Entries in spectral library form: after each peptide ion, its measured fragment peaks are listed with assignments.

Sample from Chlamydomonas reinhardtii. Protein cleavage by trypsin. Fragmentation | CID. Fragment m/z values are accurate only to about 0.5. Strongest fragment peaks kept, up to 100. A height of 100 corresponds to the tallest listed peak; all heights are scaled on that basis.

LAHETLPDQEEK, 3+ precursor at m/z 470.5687
213.19 <2>;
228.12 <4>;
229.27 <2>;
276.19 <3> "y2";
310.45 <10>;
319.35 <31>;
324.34 <11> "b6-H2O++";
325.31 <4>;
333.35 <17> "b6++";
341.47 <3>;
343.26 <11>;
358.17 <8>;
363.90 <13>;
364.81 <4>;
372.34 <2>;
373.20 <100> "y6++";
373.81 <32>;
374.90 <3>;
381.46 <3>;
384.22 <2>;
399.03 <2>;
405.48 <2>;
409.32 <5>;
414.09 <2>;
420.87 <2>;
421.73 <3>;
425.06 <3>;
426.26 <3>;
431.28 <2>;
434.07 <2>;
434.99 <4>;
436.09 <2>;
437.01 <3>;
437.90 <2>;
439.20 <6>;
440.12 <3>;
441.09 <2>;
442.15 <4>;
443.27 <5>;
445.52 <2>;
447.67 <3>;
448.88 <2>;
449.74 <4>;
450.90 <3>;
452.00 <18>;
453.00 <31>;
454.19 <5>;
455.54 <3>;
456.60 <3>;
457.84 <2>;
458.96 <6>;
460.08 <4>;
460.97 <17>;
461.83 <17>;
462.87 <2>;
464.62 <2>;
488.86 <4>;
516.32 <2>;
527.53 <2>;
528.17 <2>;
532.32 <11>;
533.19 <7>;
534.33 <6>;
541.16 <6>;
541.92 <5>;
549.50 <2>;
550.53 <2>;
552.27 <11> "b5";
553.36 <6>;
554.24 <18>;
555.12 <3>;
556.36 <3>;
557.24 <3>;
558.44 <2>;
564.88 <3>;
568.00 <5>;
583.02 <4>;
583.99 <2>;
590.96 <53>;
591.93 <14>;
594.12 <2>;
599.33 <3>;
611.31 <4>;
613.40 <3>;
646.51 <5>;
647.31 <9> "b6-H2O";
648.42 <10> "y5";
649.37 <6>;
655.05 <5>;
656.04 <3>;
665.34 <46> "b6";
666.34 <18> "b6 M+1";
667.34 <3>;
682.32 <2>;
726.40 <7>;
727.35 <5>;
728.45 <2>;
745.34 <40> "y6";
746.28 <15> "y6 M+1";
747.20 <2>
Match probability: 0.99

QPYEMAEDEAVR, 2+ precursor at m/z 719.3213
215.11 <2>;
260.19 <3>;
293.23 <3>;
301.13 <5>;
345.26 <2> "y3";
346.20 <18>;
347.14 <5>;
356.20 <3>;
373.29 <3>;
414.21 <2>;
424.27 <3>;
431.22 <3>;
458.61 <3>;
459.25 <20>;
460.21 <9>;
468.20 <5>;
473.33 <3>;
474.31 <5> "y4";
476.22 <2>;
501.20 <9> "b4-NH3";
502.21 <2> "b4-NH3 M+1";
504.36 <4>;
505.41 <2>;
508.13 <5>;
544.28 <3>;
545.46 <3>;
551.57 <2>;
572.32 <7> "y5-NH3";
573.30 <4> "y5-NH3 M+1";
584.36 <2>;
586.40 <2>;
587.41 <2>;
589.34 <6> "y5";
590.31 <2> "y5 M+1";
596.84 <2>;
603.42 <8>;
604.41 <8>;
606.60 <3>;
607.44 <2>;
611.37 <2>;
613.30 <3>;
614.22 <2>;
616.56 <5>;
630.64 <3>;
632.25 <8> "b5-NH3";
633.25 <2> "b5-NH3 M+1";
641.42 <4>;
643.64 <5>;
648.47 <2>;
655.44 <2>;
657.37 <21>;
662.43 <2>;
666.13 <2>;
674.41 <2>;
675.30 <3>;
676.19 <2>;
683.45 <4>;
684.39 <7>;
687.68 <2>;
691.41 <4>;
692.38 <2>;
696.49 <3>;
697.40 <2>;
698.42 <2>;
700.48 <11> "y6-H2O";
701.35 <26> "y6-NH3";
702.31 <30> "b6-H2O";
703.32 <6>;
704.53 <3>;
705.67 <3>;
707.30 <8>;
709.25 <3>;
710.47 <100> "p-H2O++";
726.37 <4>;
758.14 <22>;
758.88 <4>;
789.35 <15> "y7";
790.33 <4> "y7 M+1";
797.31 <8>;
798.15 <2>;
804.33 <2>;
816.25 <2>;
826.62 <9>;
827.43 <4>;
830.41 <8>;
831.31 <4>;
832.29 <3>;
855.47 <2>;
875.88 <4>;
876.62 <4>;
883.13 <3>;
883.95 <2>;
892.10 <3>;
920.45 <8> "y8";
921.41 <3> "y8 M+1";
940.65 <2>;
964.66 <7>;
965.50 <2>;
1049.42 <2> "y9";
1246.51 <2> "b11-NH3"
Match probability: 0.99

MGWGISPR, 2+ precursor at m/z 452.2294
159.24 <12> "imm. W";
175.39 <2>;
187.32 <2>;
189.30 <6> "b2";
211.40 <2>;
244.28 <5>;
272.31 <16> "y2";
273.34 <6>;
274.32 <2>;
288.36 <7>;
289.46 <3>;
330.32 <3>;
337.83 <4>;
339.34 <2>;
343.43 <9>;
344.42 <8>;
345.41 <3>;
347.34 <5>;
349.97 <29>;
357.33 <3>;
358.39 <45> "y6++";
359.31 <93> "y3";
360.32 <13> "y3 M+1";
363.21 <9>;
371.28 <7>;
372.28 <6>;
373.36 <4>;
375.29 <38> "b3";
376.29 <9> "b3 M+1";
378.73 <3>;
379.38 <5>;
381.26 <50>;
385.30 <3>;
386.47 <4>;
387.39 <3>;
404.27 <2>;
406.20 <2>;
414.39 <4>;
415.38 <25>;
417.37 <11>;
418.35 <11>;
419.35 <6>;
424.29 <6>;
428.32 <5>;
431.03 <2>;
432.26 <25> "b4";
433.19 <6> "b4 M+1";
434.16 <17>;
435.15 <6>;
438.42 <3>;
439.37 <2>;
443.10 <28>;
443.96 <16>;
469.31 <4>;
472.38 <31> "y4";
473.39 <6> "y4 M+1";
484.34 <4>;
485.31 <4>;
486.31 <4>;
501.19 <2>;
515.52 <6>;
517.34 <22>;
518.33 <7>;
521.44 <3>;
522.21 <3>;
528.68 <3>;
529.36 <100> "y5";
530.32 <39> "y5 M+1";
531.34 <27>;
532.37 <22>;
533.33 <4>;
545.22 <38> "b5";
546.23 <12> "b5 M+1";
547.46 <2>;
552.97 <2>;
565.34 <4>;
573.84 <50>;
577.36 <2>;
593.77 <3>;
596.58 <3>;
604.33 <2>;
614.28 <4>;
615.34 <2>;
617.34 <6>;
622.32 <20>;
629.40 <3>;
630.39 <6>;
631.35 <7>;
632.28 <5>;
688.36 <4>;
715.37 <29> "y6";
716.37 <11> "y6 M+1";
745.41 <8>;
746.37 <13>;
747.40 <3>;
772.39 <36> "y7";
773.33 <16> "y7 M+1";
802.47 <6>;
803.43 <14>;
804.42 <3>
Match probability: 0.99

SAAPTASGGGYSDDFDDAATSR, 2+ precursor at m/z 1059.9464
363.16 <3> "y3";
505.36 <4> "y5";
599.12 <6>;
618.17 <3>;
620.25 <6> "y6";
678.31 <3>;
735.33 <5> "y7";
739.13 <3>;
757.36 <4> "b10";
776.61 <3>;
779.48 <4>;
804.71 <4>;
810.00 <4>;
811.33 <4>;
828.71 <6>;
832.27 <4>;
833.30 <3>;
878.44 <3>;
879.58 <4>;
880.42 <4>;
882.42 <4> "y8";
883.35 <3>;
896.34 <8>;
897.37 <5>;
898.32 <4>;
902.48 <3> "b11-H2O";
920.45 <4> "b11";
936.66 <11> "y19-H2O++";
937.58 <4>;
945.66 <100> "y19++";
946.44 <14>;
947.52 <10>;
949.46 <4>;
953.67 <4>;
960.38 <6>;
961.38 <11>;
962.51 <7>;
971.79 <4>;
979.20 <4>;
981.11 <33> "y20++";
981.88 <5>;
990.11 <5>;
995.54 <6>;
996.54 <13>;
997.47 <8> "y9";
998.49 <9>;
999.60 <7>;
1007.57 <5> "b12";
1010.55 <5>;
1011.80 <5>;
1015.72 <6>;
1016.64 <4>;
1020.29 <4>;
1023.48 <4>;
1024.35 <6>;
1025.20 <4>;
1027.13 <3>;
1028.19 <15>;
1028.89 <5>;
1030.47 <5>;
1031.73 <5>;
1032.56 <8>;
1033.54 <4>;
1038.37 <4>;
1041.59 <22>;
1042.59 <39>;
1043.61 <9>;
1049.59 <4>;
1112.62 <4> "y10";
1122.54 <6> "b13";
1135.14 <4>;
1197.19 <5>;
1199.46 <15> "y11";
1200.61 <9> "y11 M+1";
1219.71 <4>;
1222.51 <24>;
1223.50 <31>;
1224.54 <12>;
1243.11 <4>;
1291.66 <3>;
1362.54 <7> "y12";
1367.75 <4>;
1369.37 <5>;
1370.55 <5>;
1371.60 <3>;
1419.60 <12> "y13";
1420.51 <4> "y13 M+1";
1437.59 <5>;
1440.61 <3>;
1441.80 <4>;
1476.65 <6> "y14";
1477.59 <7>;
1533.68 <14> "y15";
1534.63 <9> "y15 M+1";
1569.88 <4>;
1570.84 <3>;
1620.69 <16> "y16";
1621.72 <12> "y16 M+1";
1691.74 <4> "y17";
1739.55 <4>
Match probability: 0.99

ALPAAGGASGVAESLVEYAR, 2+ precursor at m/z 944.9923
538.28 <7>;
554.26 <6>;
555.29 <4>;
609.31 <5> "b8";
637.49 <5> "y5";
696.49 <8> "b9";
700.38 <4>;
730.42 <5>;
737.55 <5>;
739.50 <5>;
753.34 <6> "b10";
754.35 <3> "b10 M+1";
837.58 <10> "y7";
838.58 <5> "y7 M+1";
843.83 <6>;
844.87 <12>;
845.58 <10>;
850.57 <3>;
853.06 <100> "y18++";
854.07 <6>;
862.82 <6>;
863.64 <6>;
867.57 <3>;
868.57 <4>;
871.40 <3>;
880.48 <4>;
893.47 <5>;
894.50 <8>;
895.48 <8>;
896.59 <5>;
897.72 <9>;
899.60 <4>;
900.36 <4>;
901.31 <3>;
904.03 <8>;
905.57 <5> "b12-H2O";
906.55 <3> "b12-H2O M+1";
908.69 <4>;
909.87 <23>;
910.59 <8>;
912.71 <4>;
917.57 <5>;
918.62 <8>;
923.41 <7>;
924.48 <4>;
925.72 <10>;
926.54 <28>;
927.48 <19>;
928.54 <6>;
932.36 <5>;
933.81 <4>;
935.64 <9>;
966.57 <9> "y8";
982.83 <11>;
983.72 <6>;
984.98 <3>;
992.65 <3>;
993.54 <5>;
994.62 <6>;
996.45 <4>;
1037.54 <18> "y9";
1038.74 <16>;
1039.68 <17>;
1040.67 <5>;
1041.57 <3>;
1042.68 <5>;
1048.38 <4>;
1052.63 <4> "b13";
1053.67 <4>;
1054.74 <5>;
1055.70 <4>;
1056.63 <4>;
1060.74 <7>;
1061.71 <4>;
1065.48 <4>;
1080.68 <6>;
1089.34 <9>;
1090.27 <4>;
1128.38 <4>;
1129.54 <5>;
1130.53 <3>;
1132.29 <4>;
1136.73 <4> "y10";
1137.83 <5>;
1180.86 <4>;
1193.68 <15> "y11";
1194.75 <6> "y11 M+1";
1280.70 <13> "y12";
1281.67 <6> "y12 M+1";
1295.72 <4>;
1333.77 <4>;
1334.83 <8>;
1335.75 <3>;
1351.73 <11> "y13 or b16";
1352.73 <5>;
1408.74 <7> "y14";
1409.77 <4> "y14 M+1";
1465.75 <11> "y15";
1466.71 <5> "y15 M+1";
1480.78 <3> "b17"
Match probability: 0.99